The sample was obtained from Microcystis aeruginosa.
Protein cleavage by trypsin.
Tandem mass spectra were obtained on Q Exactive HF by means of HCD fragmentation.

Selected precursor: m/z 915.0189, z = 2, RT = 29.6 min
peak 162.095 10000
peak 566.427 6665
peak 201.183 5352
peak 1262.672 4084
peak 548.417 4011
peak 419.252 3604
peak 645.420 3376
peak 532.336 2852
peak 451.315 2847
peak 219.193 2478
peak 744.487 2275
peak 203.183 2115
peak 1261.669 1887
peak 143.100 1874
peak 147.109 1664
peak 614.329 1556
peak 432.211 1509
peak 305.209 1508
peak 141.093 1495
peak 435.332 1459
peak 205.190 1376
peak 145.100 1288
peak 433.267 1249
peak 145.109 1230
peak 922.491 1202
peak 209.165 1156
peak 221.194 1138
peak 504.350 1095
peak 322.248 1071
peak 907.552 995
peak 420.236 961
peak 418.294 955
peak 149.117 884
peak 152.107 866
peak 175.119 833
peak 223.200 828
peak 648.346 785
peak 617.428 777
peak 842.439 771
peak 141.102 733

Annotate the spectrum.
305.209	cleaved tag
419.252	b1
451.315	y1
532.336	b2
617.428	a3
645.420	b3
744.487	b4
907.552	b5
922.491	y5

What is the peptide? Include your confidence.
(itraq8)-NLLVYPENMK(itraq8) [99%]

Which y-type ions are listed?
y1 and y5.

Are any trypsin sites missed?
Missed cleavages: none.